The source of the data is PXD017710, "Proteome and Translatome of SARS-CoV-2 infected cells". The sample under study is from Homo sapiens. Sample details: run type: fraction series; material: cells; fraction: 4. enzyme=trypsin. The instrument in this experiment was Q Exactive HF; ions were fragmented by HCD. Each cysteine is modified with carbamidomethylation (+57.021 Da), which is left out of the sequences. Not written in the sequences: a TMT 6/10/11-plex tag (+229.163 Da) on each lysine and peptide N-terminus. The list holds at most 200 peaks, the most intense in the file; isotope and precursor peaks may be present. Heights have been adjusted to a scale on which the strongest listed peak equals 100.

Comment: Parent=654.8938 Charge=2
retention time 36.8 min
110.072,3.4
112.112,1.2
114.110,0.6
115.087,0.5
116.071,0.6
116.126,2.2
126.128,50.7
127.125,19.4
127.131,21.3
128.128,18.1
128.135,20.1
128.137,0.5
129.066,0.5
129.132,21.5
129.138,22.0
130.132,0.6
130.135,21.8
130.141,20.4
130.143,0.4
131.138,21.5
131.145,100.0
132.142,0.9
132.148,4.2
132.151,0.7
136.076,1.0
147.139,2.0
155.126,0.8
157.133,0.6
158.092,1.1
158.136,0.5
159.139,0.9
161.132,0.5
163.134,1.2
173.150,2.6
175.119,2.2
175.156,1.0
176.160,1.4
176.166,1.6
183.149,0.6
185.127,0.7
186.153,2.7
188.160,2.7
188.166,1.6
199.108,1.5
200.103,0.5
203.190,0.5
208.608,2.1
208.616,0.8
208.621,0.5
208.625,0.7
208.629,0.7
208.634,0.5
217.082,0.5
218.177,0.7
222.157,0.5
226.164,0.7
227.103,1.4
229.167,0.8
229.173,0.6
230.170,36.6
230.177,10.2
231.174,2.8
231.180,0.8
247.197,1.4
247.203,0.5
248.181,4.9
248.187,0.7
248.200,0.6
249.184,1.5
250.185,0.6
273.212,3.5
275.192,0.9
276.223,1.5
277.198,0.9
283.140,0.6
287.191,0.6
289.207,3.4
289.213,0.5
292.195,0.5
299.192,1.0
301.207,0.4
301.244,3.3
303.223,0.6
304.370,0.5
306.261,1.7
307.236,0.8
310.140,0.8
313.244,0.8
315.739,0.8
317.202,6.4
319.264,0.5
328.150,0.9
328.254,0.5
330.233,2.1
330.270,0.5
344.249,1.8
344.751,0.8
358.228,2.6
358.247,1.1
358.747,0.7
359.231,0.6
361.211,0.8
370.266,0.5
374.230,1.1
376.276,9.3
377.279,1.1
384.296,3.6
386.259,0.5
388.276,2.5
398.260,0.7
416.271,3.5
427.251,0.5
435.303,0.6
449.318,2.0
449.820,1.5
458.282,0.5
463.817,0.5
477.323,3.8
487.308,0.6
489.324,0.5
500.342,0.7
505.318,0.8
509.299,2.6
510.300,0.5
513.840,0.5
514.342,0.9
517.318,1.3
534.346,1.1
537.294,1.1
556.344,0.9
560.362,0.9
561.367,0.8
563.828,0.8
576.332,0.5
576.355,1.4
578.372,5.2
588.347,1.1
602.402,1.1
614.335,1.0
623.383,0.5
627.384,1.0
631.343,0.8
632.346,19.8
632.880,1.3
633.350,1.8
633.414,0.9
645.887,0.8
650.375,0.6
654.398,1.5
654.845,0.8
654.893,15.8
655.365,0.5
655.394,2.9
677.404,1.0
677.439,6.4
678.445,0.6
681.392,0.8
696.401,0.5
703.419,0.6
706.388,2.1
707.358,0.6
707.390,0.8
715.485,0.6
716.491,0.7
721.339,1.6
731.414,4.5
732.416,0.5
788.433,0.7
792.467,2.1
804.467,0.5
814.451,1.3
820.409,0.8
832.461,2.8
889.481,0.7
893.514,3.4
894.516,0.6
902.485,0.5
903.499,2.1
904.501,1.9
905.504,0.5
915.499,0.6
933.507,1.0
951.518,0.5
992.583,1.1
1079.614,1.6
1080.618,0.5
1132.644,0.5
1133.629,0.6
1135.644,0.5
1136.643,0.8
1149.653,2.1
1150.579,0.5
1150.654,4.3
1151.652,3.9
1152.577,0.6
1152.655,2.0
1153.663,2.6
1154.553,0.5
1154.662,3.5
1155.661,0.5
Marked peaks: y1 at 376.276, y2 at 477.323, y3 at 578.372, y4 at 677.439, y5 at 792.467, y6 at 893.514, y7 at 992.583, b1 at 317.202, b2 at 416.271, b3 at 517.318, b4 at 632.346, b5 at 731.414, b6 at 832.461, b7 at 933.507, y3-H2O at 560.362, b2-H2O at 398.260, b4-H2O at 614.335, b6-H2O at 814.451, b7-H2O at 915.499, a1 at 289.207, a2 at 388.276, a3 at 489.324, a5 at 703.419, a6 at 804.467, p-H2O²⁺ at 645.887, p²⁺ at 654.893, cleaved tag at 230.170, reporter ion at 126.128, reporter ion at 127.125, reporter ion at 127.131, reporter ion at 128.128, reporter ion at 128.135, reporter ion at 128.137, reporter ion at 129.132, reporter ion at 129.138, reporter ion at 130.132, reporter ion at 130.135, reporter ion at 130.141, reporter ion at 130.143, reporter ion at 131.138, reporter ion at 131.145, reporter ion 13C at 132.142, reporter ion 13C at 132.148, cleaved tag 13C at 231.174, y1 13C at 377.279, b4 13C at 633.350, p²⁺ 13C at 655.394, y4 13C at 678.445, b5 13C at 732.416, y6 13C at 894.516
Candidate: SVTDVTTK 0.99
Formula: C51[13C]8H103N11[15N]2O19; Calculated monoisotopic mass: 1307.7702 Da; Precursor error: +2.2 ppm; Share of listed intensity explained: 73%; Backbone bonds with an ion: 7 of 7; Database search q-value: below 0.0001; Source protein: DnaJ homolog subfamily C member 1 (DNAJC1, Q96KC8); Protein's organism: Homo sapiens; Order not fixed by the main ion series: none